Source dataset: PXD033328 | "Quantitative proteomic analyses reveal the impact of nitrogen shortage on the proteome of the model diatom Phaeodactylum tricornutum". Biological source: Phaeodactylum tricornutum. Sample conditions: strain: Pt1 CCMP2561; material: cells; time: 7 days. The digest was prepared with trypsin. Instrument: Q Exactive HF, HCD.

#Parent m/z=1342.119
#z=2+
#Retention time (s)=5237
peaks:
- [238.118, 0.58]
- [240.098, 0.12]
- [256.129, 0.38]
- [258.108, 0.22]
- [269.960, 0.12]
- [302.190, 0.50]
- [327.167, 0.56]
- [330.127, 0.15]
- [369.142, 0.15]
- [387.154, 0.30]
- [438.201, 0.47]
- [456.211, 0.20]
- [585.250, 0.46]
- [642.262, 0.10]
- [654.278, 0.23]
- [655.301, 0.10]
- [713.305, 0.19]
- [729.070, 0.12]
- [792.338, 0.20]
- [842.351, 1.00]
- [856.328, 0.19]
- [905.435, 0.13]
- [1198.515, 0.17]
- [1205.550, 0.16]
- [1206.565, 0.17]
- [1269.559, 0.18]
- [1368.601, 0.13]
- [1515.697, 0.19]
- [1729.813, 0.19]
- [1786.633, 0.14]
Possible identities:
1. [Acetyl]-VNAEEQEIGGVFVATQLSDTDM[Oxidation]GSK, probability 90%
PTMs: acetylation on the N-terminus and oxidation on M22
Formula: C112H179N29O45S
Calculated mass: 2682.2331 Da
Bond coverage: 12 of 24
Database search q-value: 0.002
Measured neutral mass: 2682.223 Da
Ions assigned:
842.351	b7
238.118	b2-H2O
327.167	b3
438.201	y4
585.250	b5
256.129	b2
654.278	y6
258.108	internal-EQ
456.211	b4
792.338	y8-CH4SO
1515.697	y14
856.328	y8
713.305	b6
1269.559	y12
1198.515	y11
1205.550	y23-H2O²⁺
330.127	internal-AEE
240.098	internal-EQ-H2O